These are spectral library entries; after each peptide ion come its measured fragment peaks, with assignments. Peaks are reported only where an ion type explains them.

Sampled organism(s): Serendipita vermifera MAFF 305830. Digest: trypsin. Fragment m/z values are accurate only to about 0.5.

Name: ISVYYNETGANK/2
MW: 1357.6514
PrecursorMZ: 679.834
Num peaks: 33
261.29 6 y2
282.26 16 b3-18
332.18 8 y3
389.39 17 y4
435.31 16 a4
445.42 6 b4-18
463.30 5 b4
490.48 15 y5
530.59 10 y9^2
579.79 28 y10^2
598.64 16 a5
619.39 14 y6
626.60 10 b5
671.09 80 precursor-18^2
715.58 4 y7-18
716.46 6 y7-17
733.34 61 y7
740.38 4 b6
851.41 7 b7-18
852.55 13 b7-17
869.40 6 b7
896.53 86 y8
897.52 14 y8 iso1
1009.64 5 b9-18
1059.51 100 y9
1060.49 14 y9 iso1
1158.68 30 y10
1159.64 7 y10 iso1
1194.52 4 b11-18
1195.56 4 b11-17
1212.47 7 b11
1213.63 7 b11 iso1
1227.56 4 y11-18
Confidence: 0.99

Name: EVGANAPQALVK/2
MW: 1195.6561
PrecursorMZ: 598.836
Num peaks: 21
246.33 17 y2
268.06 5 b3-18
339.17 11 b4-18
359.38 9 y3
453.34 16 b5-18
484.75 25 y10^2
542.13 10 b6
589.57 48 precursor-18^2
655.39 100 y6
656.48 28 y6 iso1
726.36 62 y7
727.50 12 y7 iso1
820.43 19 b9-18
840.53 43 y8
841.53 16 y8 iso1
933.46 28 b10-18
968.56 23 y10
969.62 7 y10 iso1
1032.54 41 b11-18
1033.67 17 b11-18 iso1
1050.48 7 b11
Confidence: 0.99

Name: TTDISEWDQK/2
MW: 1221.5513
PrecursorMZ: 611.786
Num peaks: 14
300.01 20 b3-18
318.10 14 b3
390.15 13 y3
431.05 23 b4
575.89 73 y4
602.49 78 precursor-18^2
705.15 30 y5
792.46 100 y6
793.37 27 y6 iso1
905.31 15 y7
948.46 35 b8
1003.44 13 y8-17
1020.43 98 y8
1021.44 21 y8 iso1
Confidence: 0.99

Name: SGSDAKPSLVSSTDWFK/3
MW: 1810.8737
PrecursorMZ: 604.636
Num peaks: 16
400.28 15 b5-18
418.21 21 b5
435.83 29 y7^2
471.96 37 b10^2
515.60 13 b11^2
546.43 15 b6
595.42 42 y4
596.45 6 y4 iso1
696.29 25 y5
783.52 29 y6
833.59 21 b16^2
834.63 29 y15^2
843.63 49 b9
844.49 9 b9 iso1
870.40 100 y7
871.42 29 y7 iso1
Confidence: 0.99